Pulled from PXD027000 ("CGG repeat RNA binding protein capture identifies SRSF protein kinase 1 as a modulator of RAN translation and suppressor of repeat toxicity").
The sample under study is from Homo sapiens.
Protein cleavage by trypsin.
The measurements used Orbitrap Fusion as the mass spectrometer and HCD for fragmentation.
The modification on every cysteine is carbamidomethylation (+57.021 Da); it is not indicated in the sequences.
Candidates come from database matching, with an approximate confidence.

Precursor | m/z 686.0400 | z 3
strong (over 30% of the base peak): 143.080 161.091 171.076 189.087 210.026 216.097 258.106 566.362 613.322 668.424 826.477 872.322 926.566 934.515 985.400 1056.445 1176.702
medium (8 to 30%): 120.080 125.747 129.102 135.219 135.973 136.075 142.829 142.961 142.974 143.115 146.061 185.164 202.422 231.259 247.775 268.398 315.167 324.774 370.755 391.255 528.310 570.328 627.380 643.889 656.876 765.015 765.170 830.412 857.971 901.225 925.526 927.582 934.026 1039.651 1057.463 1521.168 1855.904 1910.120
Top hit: STSESFIQHIVSLVHHVK(+8)
P(correct): 0.90
Modified residues: a heavy SILAC label on K18
Formula: C86[13C]6H146N24[15N]2O27
Calculated mass: 2055.0993 Da
Explained intensity: 34%
From protein: Bcl-2-associated transcription factor 1 (BCLAF1, Q9NYF8)
Location: 600-617
Residues whose order the peaks leave open: S1-T2, S3-E4, S5-Q8, V11-L13, H16-K18
Matched peaks: b2 (189.087), y16^2 (934.515), y14^2 (826.477), a2 (161.091), y10 (1176.702), y8 (926.566), b2-H2O (171.076), b3-H2O (258.106), y9 (1039.651), y4 (528.310), immonium F (120.080), y3 (391.255), y11-H2O^2 (643.889), y5 (627.380)